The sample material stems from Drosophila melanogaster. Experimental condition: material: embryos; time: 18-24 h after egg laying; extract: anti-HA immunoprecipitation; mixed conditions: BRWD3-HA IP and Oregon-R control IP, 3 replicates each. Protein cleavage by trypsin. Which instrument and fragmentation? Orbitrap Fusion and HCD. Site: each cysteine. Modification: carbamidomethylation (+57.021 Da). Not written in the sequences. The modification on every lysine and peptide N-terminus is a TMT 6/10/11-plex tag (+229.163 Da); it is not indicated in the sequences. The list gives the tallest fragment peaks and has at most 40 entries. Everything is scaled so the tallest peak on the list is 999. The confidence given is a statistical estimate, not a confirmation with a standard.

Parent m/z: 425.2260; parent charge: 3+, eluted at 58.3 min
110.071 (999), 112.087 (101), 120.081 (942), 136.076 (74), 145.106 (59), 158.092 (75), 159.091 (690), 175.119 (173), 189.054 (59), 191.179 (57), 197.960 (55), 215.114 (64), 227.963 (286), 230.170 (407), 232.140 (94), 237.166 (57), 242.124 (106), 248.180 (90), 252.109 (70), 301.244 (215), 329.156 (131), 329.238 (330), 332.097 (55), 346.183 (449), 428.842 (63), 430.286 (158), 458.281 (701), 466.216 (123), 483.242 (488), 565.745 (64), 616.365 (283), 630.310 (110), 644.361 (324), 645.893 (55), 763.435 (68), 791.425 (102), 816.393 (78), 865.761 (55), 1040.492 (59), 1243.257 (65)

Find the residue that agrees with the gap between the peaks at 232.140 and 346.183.
The gap equals 114.043 and corresponds to asparagine (N), which has a residue mass of 114.043.

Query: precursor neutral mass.
Multiplying (m/z − 1.00728) by 3 gives a neutral mass of 1272.656 Da.

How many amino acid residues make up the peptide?
Length: 8 residues.

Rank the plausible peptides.
VEWFHNGR [0.99]

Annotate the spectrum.
110.071 → Imm-H
112.087 → Imm-R-NH3
120.081 → Imm-F
158.092 → y1-NH3
159.091 → Imm-W
175.119 → y1
215.114 → y2-NH3
230.170 → intact tag
232.140 → y2
242.124 → y4(2+)
252.109 → int(HN)
301.244 → a1
329.156 → y3-NH3
329.238 → b1
346.183 → y3
430.286 → a2
458.281 → b2
466.216 → y4-NH3
483.242 → y4
616.365 → a3
630.310 → y5
644.361 → b3
763.435 → a4
791.425 → b4
816.393 → y6

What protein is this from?
Titin (sls, Q9I7U4), residues 1192 to 1199.

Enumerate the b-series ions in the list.
b1, b2, b3 and b4.

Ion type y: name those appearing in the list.
y1, y2, y3, y4, y5 and y6.